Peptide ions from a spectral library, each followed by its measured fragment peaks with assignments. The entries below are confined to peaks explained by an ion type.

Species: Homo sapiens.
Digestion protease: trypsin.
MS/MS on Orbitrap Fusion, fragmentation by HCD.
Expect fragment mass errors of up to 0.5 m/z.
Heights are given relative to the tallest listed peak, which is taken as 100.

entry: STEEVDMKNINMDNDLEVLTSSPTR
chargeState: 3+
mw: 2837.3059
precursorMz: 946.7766
mass_to_charge: [171.0, 373.3, 447.2, 460.2, 547.4, 648.3, 649.4, 761.4, 762.4, 860.5, 861.6, 868.9, 989.5, 1102.5, 1147.6, 1148.5]
rel: [24, 27, 27, 38, 62, 86, 42, 100, 42, 86, 48, 24, 66, 22, 27, 21]
ion: ["b2-H2O", "y3", "b4", "y4", "y5", "y6", "y6 isotope", "y7", "y7 isotope", "y8", "y8 isotope", "b15^2", "y9", "y10", "b10", "b10 isotope"]
Confidence: 99%